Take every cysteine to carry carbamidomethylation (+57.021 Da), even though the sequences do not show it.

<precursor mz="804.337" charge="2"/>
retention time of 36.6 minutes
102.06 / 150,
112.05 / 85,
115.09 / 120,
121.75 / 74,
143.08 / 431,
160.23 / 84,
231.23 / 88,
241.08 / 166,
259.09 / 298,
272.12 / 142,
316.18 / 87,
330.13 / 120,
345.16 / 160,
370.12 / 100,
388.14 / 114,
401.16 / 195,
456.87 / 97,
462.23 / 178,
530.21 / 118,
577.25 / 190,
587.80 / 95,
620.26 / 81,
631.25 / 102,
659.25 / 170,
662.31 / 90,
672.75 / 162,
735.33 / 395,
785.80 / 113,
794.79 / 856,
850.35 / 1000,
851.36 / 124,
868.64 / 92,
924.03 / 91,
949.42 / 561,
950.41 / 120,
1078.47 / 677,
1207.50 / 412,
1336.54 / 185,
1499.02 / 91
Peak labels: [(462.23, "y4"), (577.25, "y5 +D"), (735.33, "y7 +SA"), (850.35, "y8 +D"), (949.42, "y9 +V"), (1078.47, "y10 +E"), (1207.50, "y11 +E"), (1336.54, "y12 +E"), (143.08, "b2 +AA"), (272.12, "b3 +E"), (401.16, "b4 +E"), (530.21, "b5 +E"), (659.25, "b6 +E"), (115.09, "a2"), (241.08, "int EE-H2O"), (259.09, "int EE"), (330.13, "int AEE"), (388.14, "int EEE"), (102.06, "E immonium")]
Interpretation: AAEEEEVDSADTGER
Match probability: 0.99
PTMs: none
Share of listed intensity explained: 67%
Cleavages seen: 9 of 14
From protein: 1-acylglycerol-3-phosphate O-acyltransferase ABHD5 (ABHD5, Q8WTS1)
Observed mass: 1606.659 Da
Order taken from the database: S9-A10, T12-R15

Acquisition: The origin of the sample is Homo sapiens. The digesting enzyme was trypsin. Fragmentation method: HCD.